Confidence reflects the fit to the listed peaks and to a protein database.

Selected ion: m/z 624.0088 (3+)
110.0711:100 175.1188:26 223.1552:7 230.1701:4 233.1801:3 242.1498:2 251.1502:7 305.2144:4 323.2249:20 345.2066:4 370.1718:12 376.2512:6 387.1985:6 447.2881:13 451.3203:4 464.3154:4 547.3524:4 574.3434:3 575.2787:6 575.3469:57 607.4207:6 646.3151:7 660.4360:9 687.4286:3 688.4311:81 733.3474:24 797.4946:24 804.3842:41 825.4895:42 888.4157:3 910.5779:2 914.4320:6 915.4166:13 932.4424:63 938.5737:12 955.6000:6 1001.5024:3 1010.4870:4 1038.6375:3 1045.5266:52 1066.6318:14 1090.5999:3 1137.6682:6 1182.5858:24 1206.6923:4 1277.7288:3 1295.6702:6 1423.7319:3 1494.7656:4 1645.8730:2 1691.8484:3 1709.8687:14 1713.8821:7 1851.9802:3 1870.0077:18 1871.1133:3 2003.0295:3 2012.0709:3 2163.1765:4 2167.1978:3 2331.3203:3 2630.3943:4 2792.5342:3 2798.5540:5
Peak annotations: {"immonium H": 110.0711, "y(1)": 175.1188, "int LH-CO": 223.1552, "int QL": 242.1498, "int LH": 251.1502, "cleaved tag": 305.2144, "y(3)-NH3": 370.1718, "b(1)": 376.2512, "y(3)": 387.1985, "b(2)": 447.2881, "a(3)": 547.3524, "y(5)": 575.2787, "b(3)": 575.3469, "y(6)": 646.3151, "a(4)": 660.4360, "b(4)": 688.4311, "y(7)": 733.3474, "a(5)": 797.4946, "y(8)": 804.3842, "b(5)": 825.4895, "a(6)": 910.5779, "y(9)-H2O": 914.4320, "y(9)-NH3": 915.4166, "y(9)": 932.4424, "b(6)": 938.5737, "a(7)": 1038.6375, "y(10)": 1045.5266, "b(7)": 1066.6318, "b(8)": 1137.6682, "y(11)": 1182.5858, "b(9)-H2O": 1206.6923, "b(10)-H2O": 1277.7288, "y(12)": 1295.6702, "y(13)": 1423.7319, "y(14)": 1494.7656, "p": 1870.0077}
Candidate: [TMTpro]-AAQLHLQASASTPDR 0.99
Modifications: a TMTpro tag on the N-terminus; Chemical formula: C73[13C]7H133N23[15N]2O26; Calculated monoisotopic mass: 1869.0029 Da; Intensity explained: 85%; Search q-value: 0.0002; Protein's organism: Rattus norvegicus; Observed mass: 1869.005 Da

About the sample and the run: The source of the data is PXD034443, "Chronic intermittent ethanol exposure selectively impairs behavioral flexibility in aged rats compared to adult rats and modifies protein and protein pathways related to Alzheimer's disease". This one is from Rattus norvegicus. Sample conditions: material: hippocampus; time: aged (70 weeks old at start); tmt mix: ethanol gavage and water gavage rats; fraction: 24. Digest: trypsin. The instrument in this experiment was Q Exactive HF.